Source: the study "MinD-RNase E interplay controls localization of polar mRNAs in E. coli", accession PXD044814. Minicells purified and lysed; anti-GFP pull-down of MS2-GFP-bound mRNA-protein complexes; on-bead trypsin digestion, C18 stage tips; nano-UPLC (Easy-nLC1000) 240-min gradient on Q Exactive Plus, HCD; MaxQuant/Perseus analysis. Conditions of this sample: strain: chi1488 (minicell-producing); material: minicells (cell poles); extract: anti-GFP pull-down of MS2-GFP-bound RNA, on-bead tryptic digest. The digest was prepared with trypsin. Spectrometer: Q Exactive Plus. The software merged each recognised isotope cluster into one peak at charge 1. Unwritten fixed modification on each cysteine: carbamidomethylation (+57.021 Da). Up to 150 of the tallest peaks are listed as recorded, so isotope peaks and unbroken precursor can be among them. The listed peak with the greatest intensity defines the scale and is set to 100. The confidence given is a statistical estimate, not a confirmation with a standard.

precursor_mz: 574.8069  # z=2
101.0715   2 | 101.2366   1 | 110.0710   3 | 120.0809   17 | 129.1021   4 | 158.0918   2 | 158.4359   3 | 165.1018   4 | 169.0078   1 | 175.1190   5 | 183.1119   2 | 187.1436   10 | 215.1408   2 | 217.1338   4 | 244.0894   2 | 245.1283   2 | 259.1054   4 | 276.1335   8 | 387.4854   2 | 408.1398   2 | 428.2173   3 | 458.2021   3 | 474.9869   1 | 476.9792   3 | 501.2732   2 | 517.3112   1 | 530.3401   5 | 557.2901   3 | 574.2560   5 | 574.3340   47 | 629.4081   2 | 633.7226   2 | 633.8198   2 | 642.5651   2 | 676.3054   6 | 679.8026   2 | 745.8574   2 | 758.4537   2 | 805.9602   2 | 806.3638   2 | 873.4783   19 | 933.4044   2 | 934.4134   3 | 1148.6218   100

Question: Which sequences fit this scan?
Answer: FQDEVGGKLR (confidence 0.99)

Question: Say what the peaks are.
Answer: {"873.4783": "y(8)+", "120.0809": "immonium F", "276.1335": "b(2)+", "175.1190": "y(1)+", "530.3401": "y(5)+", "259.1054": "b(2)-NH3+", "101.0715": "immonium Q", "629.4081": "y(6)+", "758.4537": "y(7)+", "501.2732": "y(9)++", "158.0918": "y(1)-NH3+"}

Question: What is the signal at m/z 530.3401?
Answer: The ion y(5)+ gives the peak at m/z 530.3401; it corresponds to the last 5 residues (GGKLR), charge 1+.

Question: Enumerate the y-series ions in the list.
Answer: y1, y5, y6, y7, y8 and y9.